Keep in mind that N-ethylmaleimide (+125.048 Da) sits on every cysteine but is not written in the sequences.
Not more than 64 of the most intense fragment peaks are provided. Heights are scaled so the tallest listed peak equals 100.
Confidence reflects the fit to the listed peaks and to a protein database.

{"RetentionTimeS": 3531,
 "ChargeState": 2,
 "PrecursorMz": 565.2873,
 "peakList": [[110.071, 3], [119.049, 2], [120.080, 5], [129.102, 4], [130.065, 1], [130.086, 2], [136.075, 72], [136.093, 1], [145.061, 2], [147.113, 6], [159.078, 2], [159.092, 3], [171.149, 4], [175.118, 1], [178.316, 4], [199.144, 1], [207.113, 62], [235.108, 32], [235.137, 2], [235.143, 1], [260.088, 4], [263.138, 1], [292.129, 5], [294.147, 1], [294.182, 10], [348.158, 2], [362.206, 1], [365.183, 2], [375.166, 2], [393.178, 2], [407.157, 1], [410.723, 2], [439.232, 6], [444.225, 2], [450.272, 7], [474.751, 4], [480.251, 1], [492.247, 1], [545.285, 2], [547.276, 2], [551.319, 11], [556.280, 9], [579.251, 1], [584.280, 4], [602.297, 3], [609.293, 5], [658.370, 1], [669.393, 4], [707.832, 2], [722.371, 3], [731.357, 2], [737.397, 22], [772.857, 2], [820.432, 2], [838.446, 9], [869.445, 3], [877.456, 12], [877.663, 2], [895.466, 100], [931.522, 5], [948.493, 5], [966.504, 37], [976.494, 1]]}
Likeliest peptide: YAGTWTGVFK
Estimated confidence: firm
Calculated monoisotopic mass: 1128.5604 Da
Precursor mass error: -0.3 ppm
Matched intensity: 85%
Backbone bonds with an ion: 8 of 9
Observed mass: 1128.560 Da
Fragment matches: 120.080: imm. F, 129.102: y1-18, 130.086: y1-17, 136.075: imm. Y, 147.113: y1, 159.078: GT internal, 159.092: imm. W, 207.113: a2, 235.108: b2, 292.129: b3, 294.182: y2, 365.183: a4, 375.166: b4-18, 393.178: b4, 410.723: y7-18^2+, 439.232: y8-18^2+, 444.225: WTGV internal, 450.272: y4, 474.751: y9-18^2+, 551.319: y5, 556.280: parent-18^2+, 579.251: b5, 737.397: y6, 820.432: y7-18, 838.446: y7, 877.456: y8-18, 895.466: y8, 948.493: y9-18, 966.504: y9

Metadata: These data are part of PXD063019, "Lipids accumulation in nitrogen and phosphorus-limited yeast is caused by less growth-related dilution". Organisms in this study: Yarrowia lipolytica and Rhodotorula toruloides. Experimental condition: strain: IFO0880; material: cells; method: label-free data-dependent acquisition, Orbitrap Fusion Lumos. Enzyme used for proteolysis: trypsin. Fragmentation | HCD.